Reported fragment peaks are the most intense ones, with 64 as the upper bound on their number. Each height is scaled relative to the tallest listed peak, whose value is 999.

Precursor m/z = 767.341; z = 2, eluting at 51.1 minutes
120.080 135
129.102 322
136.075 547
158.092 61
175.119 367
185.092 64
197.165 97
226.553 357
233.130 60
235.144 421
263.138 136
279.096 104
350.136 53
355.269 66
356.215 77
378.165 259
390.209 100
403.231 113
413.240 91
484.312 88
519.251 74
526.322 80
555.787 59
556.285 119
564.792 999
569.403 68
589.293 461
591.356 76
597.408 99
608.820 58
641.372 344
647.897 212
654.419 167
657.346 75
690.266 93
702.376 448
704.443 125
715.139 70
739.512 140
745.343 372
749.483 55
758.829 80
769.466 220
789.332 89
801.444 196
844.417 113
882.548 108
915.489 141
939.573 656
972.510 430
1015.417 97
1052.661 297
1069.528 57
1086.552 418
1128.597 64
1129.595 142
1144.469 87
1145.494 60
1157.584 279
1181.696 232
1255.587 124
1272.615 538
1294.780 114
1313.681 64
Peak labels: 175.119 -> y1, 390.209 -> y3, 519.251 -> y4, 745.343 -> y6, 844.417 -> y7, 564.792 -> y9²⁺, 690.266 -> b5, 789.332 -> b6, 1015.417 -> b8, 1144.469 -> b9, 158.092 -> y1-NH3, 555.787 -> y9-H2O²⁺, 758.829 -> precursor-NH3²⁺, 120.080 -> F immonium
Putative peptide: C[Pyro-carbamidomethyl]FDQRVPEETNR
ID confidence: 0.70
Alternatives: something unlisted - 0.30

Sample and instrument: Sampled organism(s): Fervidobacterium pennivorans DSM 9078. Experimental condition: strain: DSM 9078; genome: CP003260. Proteolytic enzyme: trypsin. Instrument used: Orbitrap Exploris 480.